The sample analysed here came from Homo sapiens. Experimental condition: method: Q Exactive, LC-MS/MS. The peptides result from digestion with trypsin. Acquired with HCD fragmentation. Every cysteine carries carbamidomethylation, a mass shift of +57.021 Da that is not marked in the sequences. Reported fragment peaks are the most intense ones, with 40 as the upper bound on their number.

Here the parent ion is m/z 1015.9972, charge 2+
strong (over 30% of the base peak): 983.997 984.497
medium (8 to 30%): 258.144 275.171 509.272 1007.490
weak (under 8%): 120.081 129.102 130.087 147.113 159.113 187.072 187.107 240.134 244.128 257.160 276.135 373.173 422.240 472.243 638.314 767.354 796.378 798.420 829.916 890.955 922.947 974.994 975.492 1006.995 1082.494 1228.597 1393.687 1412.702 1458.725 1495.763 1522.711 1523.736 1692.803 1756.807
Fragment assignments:
147.113,y1
275.171,y2
422.240,y3
509.272,y4
638.314,y5
767.354,y6
1228.597,y10
1412.702,y12
829.916,y14(2+)
922.947,y16(2+)
187.107,b2
244.128,b3
373.173,b4
472.243,b5
1393.687,b13
1522.711,b14
1756.807,b16
129.102,y1-18
130.087,y1-17
257.160,y2-18
258.144,y2-17
1495.763,y13-64
1458.725,b14-64
796.378,b15-18(2+)
159.113,a2
983.997,parent-64(2+)
1006.995,parent-18(2+)
1007.490,parent-17(2+)
120.081,imm. F
984.497,parent-64(2+) M+1
Matches:
#1 SVGEVM(+15.99)AIGRTFEESFQK: 99%
Modified residues: oxidation on M6
Elemental formula: C88H139N23O30S
Calculated monoisotopic mass: 2029.9779 Da
Matched intensity: 90%
Organism: Homo sapiens
Observed mass: 2029.980 Da
Stretches of unproven order: S1-V2, A7-I8, G9-F12